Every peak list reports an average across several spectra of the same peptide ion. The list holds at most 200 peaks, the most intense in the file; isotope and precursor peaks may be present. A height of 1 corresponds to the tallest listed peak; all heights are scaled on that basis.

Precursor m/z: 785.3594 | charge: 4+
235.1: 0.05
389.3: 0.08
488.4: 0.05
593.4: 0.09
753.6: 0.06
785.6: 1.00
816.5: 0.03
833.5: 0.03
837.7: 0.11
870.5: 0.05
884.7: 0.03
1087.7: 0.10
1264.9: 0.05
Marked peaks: y3 +LEK at 389.3, y4 +V at 488.4, y8 at 870.5, y20 2+ at 1087.7, y24 2+ at 1264.9, b26 3+ at 884.7, b6-H2O at 593.4
Candidate: FASFGTPVGTC[Carbamidomethyl]GNFQQGGC[Carbamidomethyl]HSASSHAVLEK (prob. 60%)

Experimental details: The biological source of the sample is Zea mays. The experiment used HCD for fragmentation. Expect fragment mass errors of up to 0.5 m/z.